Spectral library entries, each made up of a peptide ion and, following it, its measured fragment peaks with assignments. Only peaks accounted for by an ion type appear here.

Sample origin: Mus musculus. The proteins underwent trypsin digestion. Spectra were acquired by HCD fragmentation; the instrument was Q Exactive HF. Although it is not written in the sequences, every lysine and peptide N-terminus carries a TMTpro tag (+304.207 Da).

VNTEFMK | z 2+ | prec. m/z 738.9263
305.215 / 79 "cleaved tag";
376.289 / 45 "a1";
404.284 / 99 "b1";
451.322 / 100 "y1";
492.212 / 10 "internal NTEF";
518.328 / 32 "b2";
582.364 / 36 "y2";
619.376 / 16 "b3";
720.425 / 15 "a4";
729.433 / 40 "y3";
748.420 / 76 "b4";
858.476 / 11 "y4";
867.493 / 27 "a5";
895.489 / 51 "b5";
959.521 / 10 "y5";
1026.530 / 16 "b6";
1073.567 / 10 "y6"
Match confidence: 99%